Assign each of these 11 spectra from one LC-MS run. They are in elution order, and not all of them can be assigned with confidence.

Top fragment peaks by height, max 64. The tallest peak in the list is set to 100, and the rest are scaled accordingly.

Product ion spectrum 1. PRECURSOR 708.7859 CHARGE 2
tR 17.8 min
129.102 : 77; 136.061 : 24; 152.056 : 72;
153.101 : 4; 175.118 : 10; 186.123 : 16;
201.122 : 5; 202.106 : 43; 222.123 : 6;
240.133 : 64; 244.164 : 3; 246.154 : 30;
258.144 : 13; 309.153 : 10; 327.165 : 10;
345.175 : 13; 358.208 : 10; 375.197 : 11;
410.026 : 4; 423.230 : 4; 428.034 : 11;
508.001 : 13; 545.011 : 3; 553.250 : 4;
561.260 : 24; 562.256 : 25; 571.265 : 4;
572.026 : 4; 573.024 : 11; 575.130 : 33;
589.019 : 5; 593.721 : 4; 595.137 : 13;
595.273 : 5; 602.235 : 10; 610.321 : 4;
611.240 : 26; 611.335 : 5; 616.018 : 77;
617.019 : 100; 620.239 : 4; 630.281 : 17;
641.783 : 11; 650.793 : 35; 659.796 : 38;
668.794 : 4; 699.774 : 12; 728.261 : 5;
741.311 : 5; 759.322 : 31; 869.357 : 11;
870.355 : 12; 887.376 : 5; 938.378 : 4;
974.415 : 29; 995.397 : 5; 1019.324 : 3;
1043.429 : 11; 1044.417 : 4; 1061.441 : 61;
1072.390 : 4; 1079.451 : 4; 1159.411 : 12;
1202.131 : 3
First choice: EKSSQES(ph)GEEAR
Match confidence: 99%
Mods: phosphorylation on S7
Matched intensity: 35%
Measured neutral mass: 1415.557 Da
Assigned peaks: y1 (175.12) | b2-H2O (240.13) | y2 (246.15) | b2 (258.14) | b3-H2O (327.17) | b3 (345.18) | y3 (375.20) | y5 (561.26) | y11-H3PO4++ (595.27) | y6-H3PO4 (630.28) | precursor-H3PO4++ (659.80) | precursor-H2O++ (699.77) | y6 (728.26) | y7-H3PO4 (759.32) | y8-H3PO4 (887.38) | y9-H3PO4 (974.42) | y10-H3PO4 (1061.44) | y9 (1072.39) | y10 (1159.41)

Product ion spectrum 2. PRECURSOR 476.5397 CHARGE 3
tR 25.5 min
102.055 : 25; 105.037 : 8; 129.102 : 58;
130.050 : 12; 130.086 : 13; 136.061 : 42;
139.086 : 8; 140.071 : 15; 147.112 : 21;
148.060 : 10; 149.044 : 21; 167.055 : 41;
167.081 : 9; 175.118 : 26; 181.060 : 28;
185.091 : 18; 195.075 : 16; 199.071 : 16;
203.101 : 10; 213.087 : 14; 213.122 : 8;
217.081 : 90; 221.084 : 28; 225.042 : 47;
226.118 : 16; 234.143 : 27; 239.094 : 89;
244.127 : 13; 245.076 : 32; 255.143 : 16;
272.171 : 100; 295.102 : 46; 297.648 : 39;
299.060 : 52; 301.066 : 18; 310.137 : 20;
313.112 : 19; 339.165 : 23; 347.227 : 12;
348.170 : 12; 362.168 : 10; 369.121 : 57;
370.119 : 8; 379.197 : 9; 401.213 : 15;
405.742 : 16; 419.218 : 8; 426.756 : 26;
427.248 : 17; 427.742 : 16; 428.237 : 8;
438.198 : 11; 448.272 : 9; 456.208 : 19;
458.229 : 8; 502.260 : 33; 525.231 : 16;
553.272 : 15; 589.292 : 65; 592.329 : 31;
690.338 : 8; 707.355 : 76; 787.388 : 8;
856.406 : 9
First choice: ETDKS(ph)PTSTEPR
Match confidence: 85%
Next best: ET(ph)DKSPTSTEPR, 15%
Too few site-determining ions to place the modification firmly.
Mods: phosphorylation on S5
Matched intensity: 21%
Measured neutral mass: 1426.597 Da
Assigned peaks (top candidate): a1 (102.06) | y1 (175.12) | a2 (203.10) | b2-H2O (213.09) | y2-NH3 (255.14) | y2 (272.17) | y3 (401.21) | b4-H2O (456.21) | y4 (502.26) | y5 (589.29) | y6 (690.34) | y7 (787.39) | y8-H3PO4 (856.41)

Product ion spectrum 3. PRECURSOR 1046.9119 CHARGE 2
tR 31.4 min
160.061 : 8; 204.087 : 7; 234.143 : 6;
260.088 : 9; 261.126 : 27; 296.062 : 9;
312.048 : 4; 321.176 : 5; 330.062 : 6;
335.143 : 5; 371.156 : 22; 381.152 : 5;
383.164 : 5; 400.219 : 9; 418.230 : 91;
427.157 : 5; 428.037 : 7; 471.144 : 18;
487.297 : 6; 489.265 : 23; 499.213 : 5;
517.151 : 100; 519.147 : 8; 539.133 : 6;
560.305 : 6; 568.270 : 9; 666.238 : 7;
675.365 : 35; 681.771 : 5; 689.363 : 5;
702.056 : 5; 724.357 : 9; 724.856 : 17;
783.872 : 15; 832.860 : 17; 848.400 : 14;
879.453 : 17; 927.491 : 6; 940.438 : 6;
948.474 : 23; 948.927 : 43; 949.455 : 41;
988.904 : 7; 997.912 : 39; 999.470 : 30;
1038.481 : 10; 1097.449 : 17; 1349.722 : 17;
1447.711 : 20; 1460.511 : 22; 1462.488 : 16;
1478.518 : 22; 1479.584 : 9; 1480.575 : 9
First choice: SDGAPASDS(ph)KPGSS(ph)EAAPSSK
Match confidence: 30%
Next best: SDGAPASDS(ph)KPGS(ph)SEAAPSSK, 25%; SDGAPAS(ph)DSKPGSS(ph)EAAPSSK, 15%; SDGAPAS(ph)DSKPGS(ph)SEAAPSSK, 15%
Too few site-determining ions to place the modification firmly.
Measured neutral mass: 2091.809 Da
Assigned peaks (top candidate): y2 (234.14) | b3 (260.09) | y3 (321.18) | internal PASD (371.16) | y4-H2O (400.22) | y4 (418.23) | y5 (489.27) | b6 (499.21) | y6 (560.31) | y17-H3PO4++ (832.86) | precursor-H3PO4++ (997.91) | y11-H3PO4 (999.47) | y11 (1097.45)

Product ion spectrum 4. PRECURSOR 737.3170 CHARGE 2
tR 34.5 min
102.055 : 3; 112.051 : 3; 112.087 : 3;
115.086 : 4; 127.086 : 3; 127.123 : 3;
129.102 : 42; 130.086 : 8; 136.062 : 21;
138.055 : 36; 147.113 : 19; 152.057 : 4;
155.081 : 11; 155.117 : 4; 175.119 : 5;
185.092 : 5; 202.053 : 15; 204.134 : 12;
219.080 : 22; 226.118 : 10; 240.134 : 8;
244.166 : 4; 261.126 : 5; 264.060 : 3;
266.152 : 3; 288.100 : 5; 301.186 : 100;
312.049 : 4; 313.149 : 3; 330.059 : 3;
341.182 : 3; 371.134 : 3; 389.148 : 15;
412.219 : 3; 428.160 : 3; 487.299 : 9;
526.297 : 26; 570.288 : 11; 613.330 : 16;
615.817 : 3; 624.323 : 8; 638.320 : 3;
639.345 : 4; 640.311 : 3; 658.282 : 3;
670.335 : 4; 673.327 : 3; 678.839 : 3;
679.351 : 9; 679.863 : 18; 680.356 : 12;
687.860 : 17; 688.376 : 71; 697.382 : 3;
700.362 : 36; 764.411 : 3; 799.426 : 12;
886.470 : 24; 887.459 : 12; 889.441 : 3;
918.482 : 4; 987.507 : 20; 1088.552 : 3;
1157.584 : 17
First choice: AM(ox)S(ph)TTSVSSPQPGK
Match confidence: 98%
Mods: oxidation on M2 and phosphorylation on S3
Matched intensity: 54%
Protein match: Drebrin-like protein (DBNL, A0A1D5QI72)
Measured neutral mass: 1472.619 Da
Assigned peaks: y1-H2O (129.10) | y1-NH3 (130.09) | y1 (147.11) | b2-CH4SO (155.08) | internal SP (185.09) | y2 (204.13) | b2 (219.08) | internal PQ (226.12) | b3-H3PO4 (288.10) | y3 (301.19) | internal SPQ (313.15) | b4-H3PO4 (389.15) | y4-NH3 (412.22) | y5 (526.30) | y6 (613.33) | y7 (700.36) | y8 (799.43) | y9 (886.47) | y10 (987.51) | y11 (1088.55) | y12-H3PO4 (1157.58)

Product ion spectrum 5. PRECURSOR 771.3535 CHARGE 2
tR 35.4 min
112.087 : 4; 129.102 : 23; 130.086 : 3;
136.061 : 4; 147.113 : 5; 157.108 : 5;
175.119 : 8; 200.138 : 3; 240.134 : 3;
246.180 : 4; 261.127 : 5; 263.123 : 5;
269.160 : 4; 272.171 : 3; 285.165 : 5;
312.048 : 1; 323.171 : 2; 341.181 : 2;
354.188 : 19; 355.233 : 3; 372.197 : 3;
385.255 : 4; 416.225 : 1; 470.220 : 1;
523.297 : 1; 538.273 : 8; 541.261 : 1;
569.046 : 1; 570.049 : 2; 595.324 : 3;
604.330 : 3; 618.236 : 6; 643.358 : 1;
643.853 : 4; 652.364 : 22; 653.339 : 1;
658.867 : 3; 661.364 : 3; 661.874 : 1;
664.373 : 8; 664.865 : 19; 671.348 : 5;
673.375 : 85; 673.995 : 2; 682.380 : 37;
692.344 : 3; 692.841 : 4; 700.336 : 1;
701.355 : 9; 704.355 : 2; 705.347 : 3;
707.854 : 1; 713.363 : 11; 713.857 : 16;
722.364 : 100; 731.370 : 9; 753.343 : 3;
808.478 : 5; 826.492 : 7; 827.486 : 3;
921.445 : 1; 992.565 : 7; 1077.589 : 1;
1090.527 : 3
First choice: RQS(ph)PS(ph)PSTRPIR
Match confidence: 40%
Next best: RQS(ph)PSPS(ph)TRPIR, 25%; RQS(ph)PSPST(ph)RPIR, 20%
Too few site-determining ions to place the modification firmly.
Measured neutral mass: 1540.692 Da
Assigned peaks (top candidate): immonium R-NH3 (112.09) | y1-H2O (157.11) | y1 (175.12) | b2 (285.17) | b3-H3PO4 (354.19) | y3 (385.26) | b5-H3PO4 (618.24) | precursor-H3PO4++ (722.36) | y7-H2O (808.48) | y7 (826.49) | y9-H3PO4 (992.57) | y9 (1090.53)

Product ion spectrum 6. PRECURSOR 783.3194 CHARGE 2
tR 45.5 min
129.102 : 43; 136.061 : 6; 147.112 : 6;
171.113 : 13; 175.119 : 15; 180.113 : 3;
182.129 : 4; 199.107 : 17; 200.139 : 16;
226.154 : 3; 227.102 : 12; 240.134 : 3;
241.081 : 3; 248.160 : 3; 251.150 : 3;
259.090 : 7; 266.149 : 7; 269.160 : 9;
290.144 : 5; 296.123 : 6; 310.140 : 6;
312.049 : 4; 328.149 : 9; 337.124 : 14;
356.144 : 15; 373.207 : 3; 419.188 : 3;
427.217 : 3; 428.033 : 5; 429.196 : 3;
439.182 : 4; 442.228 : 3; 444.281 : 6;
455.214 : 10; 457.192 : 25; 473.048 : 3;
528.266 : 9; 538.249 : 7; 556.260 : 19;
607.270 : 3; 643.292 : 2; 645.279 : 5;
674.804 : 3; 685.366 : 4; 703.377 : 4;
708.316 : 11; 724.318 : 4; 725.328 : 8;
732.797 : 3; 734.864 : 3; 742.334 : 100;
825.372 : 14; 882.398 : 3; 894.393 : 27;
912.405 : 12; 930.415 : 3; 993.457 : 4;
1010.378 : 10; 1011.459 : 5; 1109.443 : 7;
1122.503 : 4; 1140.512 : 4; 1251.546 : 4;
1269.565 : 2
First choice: TPEEVST(ph)PPEEDR
Match confidence: 99%
Mods: phosphorylation on T7
Matched intensity: 60%
Measured neutral mass: 1564.624 Da
Assigned peaks: a2 (171.11) | y1 (175.12) | b2 (199.11) | internal PE (227.10) | internal EE-H2O (241.08) | internal EE (259.09) | y2 (290.14) | b3-H2O (310.14) | b3 (328.15) | internal PEE (356.14) | y3 (419.19) | a4 (429.20) | b4-H2O (439.18) | internal PEEV (455.21) | b4 (457.19) | a5 (528.27) | b5-H2O (538.25) | b5 (556.26) | b6 (643.29) | y5 (645.28) | y6-H2O (724.32) | y12++ (732.80) | y6 (742.33) | y7-H3PO4 (825.37) | y8-H3PO4 (912.41) | y8 (1010.38) | y9-H3PO4 (1011.46) | y9 (1109.44) | y10-H3PO4 (1140.51) | y11-H3PO4 (1269.57)

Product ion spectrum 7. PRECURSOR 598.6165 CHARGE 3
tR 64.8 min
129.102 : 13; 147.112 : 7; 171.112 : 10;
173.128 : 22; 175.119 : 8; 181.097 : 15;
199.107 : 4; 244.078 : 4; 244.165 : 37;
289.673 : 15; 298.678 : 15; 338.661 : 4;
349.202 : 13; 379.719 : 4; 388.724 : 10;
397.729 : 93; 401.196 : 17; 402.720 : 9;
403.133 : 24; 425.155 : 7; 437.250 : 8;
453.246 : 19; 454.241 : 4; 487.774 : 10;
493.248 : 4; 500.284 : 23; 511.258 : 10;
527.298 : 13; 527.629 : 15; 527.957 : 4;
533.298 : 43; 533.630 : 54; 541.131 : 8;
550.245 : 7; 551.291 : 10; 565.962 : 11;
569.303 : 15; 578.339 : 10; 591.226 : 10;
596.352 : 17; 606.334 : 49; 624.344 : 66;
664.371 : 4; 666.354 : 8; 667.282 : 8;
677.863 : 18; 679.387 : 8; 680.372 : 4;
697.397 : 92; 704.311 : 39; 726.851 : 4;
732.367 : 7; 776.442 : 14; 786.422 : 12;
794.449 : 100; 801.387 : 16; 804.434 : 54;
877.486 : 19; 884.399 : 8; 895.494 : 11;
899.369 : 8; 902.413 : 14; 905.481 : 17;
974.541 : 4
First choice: S(ph)RTPSLPT(ph)PPAREPK
Match confidence: 75%
Next best: SRT(ph)PSLPT(ph)PPAREPK, 20%
Too few site-determining ions to place the modification firmly.
Protein match: Microtubule-associated protein tau (MAPT, P57786)
Measured neutral mass: 1792.828 Da
Assigned peaks (top candidate): y1-H2O (129.10) | y1 (147.11) | internal TP-CO (171.11) | internal TP-H2O (181.10) | internal TP (199.11) | y2 (244.17) | y6++ (349.20) | y7-H2O++ (388.72) | y7++ (397.73) | b3 (425.16) | internal PARE (454.24) | y9-H3PO4++ (487.77) | b5-H3PO4 (511.26) | internal PPARE (551.29) | precursor-H3PO4+++ (565.96) | b5-H2O (591.23) | b6-H3PO4 (624.34) | y6-H2O (679.39) | y6-NH3 (680.37) | y6 (697.40) | b6-H2O (704.31) | b13-H3PO4++ (726.85) | y7-H2O (776.44) | y7 (794.45) | y8-H3PO4 (877.49) | b8-H3PO4 (902.41) | y9-H3PO4 (974.54)

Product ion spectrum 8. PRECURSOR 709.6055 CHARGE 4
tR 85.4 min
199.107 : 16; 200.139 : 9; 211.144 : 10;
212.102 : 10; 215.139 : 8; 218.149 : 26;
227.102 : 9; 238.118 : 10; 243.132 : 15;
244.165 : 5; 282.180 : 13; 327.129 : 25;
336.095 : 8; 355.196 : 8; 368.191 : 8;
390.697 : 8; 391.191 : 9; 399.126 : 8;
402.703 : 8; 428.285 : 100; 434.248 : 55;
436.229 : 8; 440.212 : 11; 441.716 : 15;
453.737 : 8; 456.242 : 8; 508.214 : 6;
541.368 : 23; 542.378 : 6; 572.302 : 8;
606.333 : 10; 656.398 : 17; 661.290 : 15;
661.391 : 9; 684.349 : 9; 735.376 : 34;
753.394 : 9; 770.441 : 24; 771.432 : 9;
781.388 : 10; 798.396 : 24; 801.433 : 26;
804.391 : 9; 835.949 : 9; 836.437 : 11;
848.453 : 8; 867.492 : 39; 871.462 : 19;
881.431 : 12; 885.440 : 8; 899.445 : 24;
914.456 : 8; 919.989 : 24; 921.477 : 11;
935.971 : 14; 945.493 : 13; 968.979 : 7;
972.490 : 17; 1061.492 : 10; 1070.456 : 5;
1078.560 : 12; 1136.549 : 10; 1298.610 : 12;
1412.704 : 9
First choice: TPEKLDNTPAS(ph)PPRSPAEPNDIPIAK
Match confidence: 95%
Mods: phosphorylation on S11
Matched intensity: 65%
Measured neutral mass: 2834.393 Da
Assigned peaks: b2 (199.11) | y2-H2O (200.14) | internal IP (211.14) | internal PN (212.10) | y2 (218.15) | internal PE (227.10) | internal PIA (282.18) | internal PND (327.13) | internal PAS(ph) (336.10) | internal PEK (355.20) | b7-H2O++ (390.70) | b7-NH3++ (391.19) | y4 (428.29) | y8++ (434.25) | internal PNDI (440.21) | b8-NH3++ (441.72) | b4 (456.24) | y5 (541.37) | internal PPRSPA (606.33) | y6 (656.40) | b6 (684.35) | y7 (770.44) | b7 (798.40) | y15++ (801.43) | y16-H3PO4++ (835.95) | y8 (867.49) | b8-H2O (881.43) | b8 (899.45) | y18-H3PO4++ (919.99) | b18-H3PO4++ (935.97) | y18++ (968.98) | b11-H3PO4 (1136.55)

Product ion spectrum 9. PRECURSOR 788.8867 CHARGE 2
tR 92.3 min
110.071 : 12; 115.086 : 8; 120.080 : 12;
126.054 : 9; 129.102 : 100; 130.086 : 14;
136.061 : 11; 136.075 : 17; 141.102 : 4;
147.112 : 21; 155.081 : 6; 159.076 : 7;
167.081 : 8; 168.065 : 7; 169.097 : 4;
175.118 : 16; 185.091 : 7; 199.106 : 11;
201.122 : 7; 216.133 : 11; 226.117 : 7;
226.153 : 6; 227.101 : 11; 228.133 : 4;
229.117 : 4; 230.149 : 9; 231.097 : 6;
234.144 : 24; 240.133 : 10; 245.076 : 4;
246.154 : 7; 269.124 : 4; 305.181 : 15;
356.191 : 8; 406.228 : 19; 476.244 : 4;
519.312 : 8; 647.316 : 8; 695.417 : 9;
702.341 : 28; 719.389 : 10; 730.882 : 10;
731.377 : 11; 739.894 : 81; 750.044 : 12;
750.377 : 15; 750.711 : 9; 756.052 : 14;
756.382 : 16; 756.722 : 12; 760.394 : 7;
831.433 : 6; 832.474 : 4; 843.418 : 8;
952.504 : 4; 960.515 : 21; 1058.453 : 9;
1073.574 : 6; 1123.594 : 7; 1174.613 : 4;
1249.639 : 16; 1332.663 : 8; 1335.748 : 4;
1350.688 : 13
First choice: KTGS(ph)YGALAEITASK
Match confidence: 99%
Mods: phosphorylation on S4
Matched intensity: 54%
Measured neutral mass: 1575.759 Da
Assigned peaks: y1-H2O (129.10) | y1-NH3 (130.09) | immonium Y (136.08) | y1 (147.11) | internal TG (159.08) | y2-H2O (216.13) | b2 (230.15) | y2 (234.14) | y3 (305.18) | b4-H3PO4 (356.19) | y4 (406.23) | y5 (519.31) | b7-H3PO4 (647.32) | y7 (719.39) | precursor-H3PO4++ (739.89) | b8-H3PO4 (760.39) | b9-H3PO4 (831.43) | y8 (832.47) | b10 (1058.45) | y11 (1123.59) | b12-H3PO4 (1174.61) | y13-H3PO4 (1249.64) | b14-H3PO4 (1332.66) | y14-H3PO4 (1350.69)

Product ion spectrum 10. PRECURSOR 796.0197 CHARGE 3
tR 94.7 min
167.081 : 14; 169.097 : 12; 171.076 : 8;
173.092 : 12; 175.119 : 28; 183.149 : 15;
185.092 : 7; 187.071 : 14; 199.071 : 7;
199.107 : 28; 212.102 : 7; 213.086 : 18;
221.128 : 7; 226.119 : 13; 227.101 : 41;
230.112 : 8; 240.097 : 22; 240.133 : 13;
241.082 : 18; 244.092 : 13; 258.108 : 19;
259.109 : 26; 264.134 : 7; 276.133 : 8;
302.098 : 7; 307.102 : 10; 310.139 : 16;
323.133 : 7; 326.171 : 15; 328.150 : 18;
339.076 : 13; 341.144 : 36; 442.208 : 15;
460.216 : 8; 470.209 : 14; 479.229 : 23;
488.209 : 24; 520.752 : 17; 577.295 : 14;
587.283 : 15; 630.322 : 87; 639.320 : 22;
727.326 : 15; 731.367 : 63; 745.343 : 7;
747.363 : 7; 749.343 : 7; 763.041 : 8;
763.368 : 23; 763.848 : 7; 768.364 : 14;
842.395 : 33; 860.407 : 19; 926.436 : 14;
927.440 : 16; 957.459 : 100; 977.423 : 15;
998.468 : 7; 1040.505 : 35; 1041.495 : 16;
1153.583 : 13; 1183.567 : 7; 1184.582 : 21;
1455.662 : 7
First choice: EQTFVSAAGDELT(ph)PETPTQER
Match confidence: 90%
Mods: phosphorylation on T13
Matched intensity: 62%
Measured neutral mass: 2385.037 Da
Assigned peaks: y1 (175.12) | internal TP (199.11) | internal PE (227.10) | a2 (230.11) | b2-H2O (240.10) | b2-NH3 (241.08) | internal AGD (244.09) | b2 (258.11) | internal GDE (302.10) | internal PET-H2O (310.14) | internal PET (328.15) | b3-H2O (341.14) | y8++ (479.23) | b4-H2O (488.21) | y9-H3PO4++ (520.75) | y10-H3PO4++ (577.30) | b5-H2O (587.28) | y5 (630.32) | y6 (731.37) | b7-H2O (745.34) | b7 (763.37) | y7-H2O (842.40) | y7 (860.41) | y8 (957.46) | y9-H3PO4 (1040.51) | y10-H3PO4 (1153.58)

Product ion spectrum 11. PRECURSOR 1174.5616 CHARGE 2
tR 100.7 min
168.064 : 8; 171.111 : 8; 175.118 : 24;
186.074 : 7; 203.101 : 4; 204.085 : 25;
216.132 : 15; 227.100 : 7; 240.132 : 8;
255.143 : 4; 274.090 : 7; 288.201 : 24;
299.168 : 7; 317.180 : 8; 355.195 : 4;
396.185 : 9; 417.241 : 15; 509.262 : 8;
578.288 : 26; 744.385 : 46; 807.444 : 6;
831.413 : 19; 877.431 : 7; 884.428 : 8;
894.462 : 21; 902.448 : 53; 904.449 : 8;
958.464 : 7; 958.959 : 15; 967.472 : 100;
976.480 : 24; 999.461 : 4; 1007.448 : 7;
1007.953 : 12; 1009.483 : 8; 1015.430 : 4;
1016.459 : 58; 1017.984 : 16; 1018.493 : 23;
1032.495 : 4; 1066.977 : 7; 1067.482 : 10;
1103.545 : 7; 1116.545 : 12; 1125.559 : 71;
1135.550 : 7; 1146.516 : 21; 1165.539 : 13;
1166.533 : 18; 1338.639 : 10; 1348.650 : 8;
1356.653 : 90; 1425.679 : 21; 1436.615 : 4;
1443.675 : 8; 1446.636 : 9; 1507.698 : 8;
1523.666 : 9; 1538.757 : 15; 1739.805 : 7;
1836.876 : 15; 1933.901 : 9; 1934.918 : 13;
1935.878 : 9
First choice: SKTPPSNLS(ph)PIEDASPTEELR
Match confidence: 85%
Mods: phosphorylation on S9
Matched intensity: 70%
Measured neutral mass: 2347.109 Da
Assigned peaks: y1 (175.12) | b2 (216.13) | y2 (288.20) | b3-H2O (299.17) | b3 (317.18) | internal PPSN (396.19) | y3 (417.24) | y6 (744.39) | y7 (831.41) | b9-H3PO4 (894.46) | y8 (902.45) | y18-H3PO4++ (967.47) | y9-H2O (999.46) | y18-H2O++ (1007.45) | y18-NH3++ (1007.95) | y18++ (1016.46) | y19-H3PO4++ (1017.98) | y19-H3PO4++ isotope (1018.49) | y19++ (1066.98) | y19++ isotope (1067.48) | precursor-H3PO4++ (1125.56) | y10 (1146.52) | precursor-H2O++ (1165.54) | y12-H2O (1338.64) | b13-H3PO4 (1348.65) | y12 (1356.65) | y13-H3PO4 (1425.68) | b13 (1446.64) | y14-H3PO4 (1538.76) | y17-H3PO4 (1836.88)

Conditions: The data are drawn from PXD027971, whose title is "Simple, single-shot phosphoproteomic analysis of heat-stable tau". The study's record names Macaca mulatta and Rattus norvegicus. The study develops an antibody-free, single-shot LC-MS/MS method to profile phosphorylation across the whole heat-stable tau protein, first in young versus aged rat frontal cortex and then in rhesus macaque prefrontal cortex. Macaques of different ages, young (<18 years) and aged (>18 years), including an aged animal with known low tau phosphorylation, were analysed. Each sample was run as total lysate and after TiO2 phosphopeptide enrichment, using either DTT or TCEP reduction. Heat-stable (boiled, high salt, beta-mercaptoethanol) brain lysate; DTT or TCEP reduction, iodoacetamide alkylation, trypsin digestion, C18 desalting; total or TiO2-enriched phosphopeptides; nanoAcquity C18 140 min gradient, Q Exactive Plus, top-20 DDA HCD. Sample conditions: material: dorsolateral prefrontal cortex; time: 7 years of age; age group: young; extract: heat-stable fraction, TiO2 phosphopeptide enrichment. Cleavage enzyme: trypsin.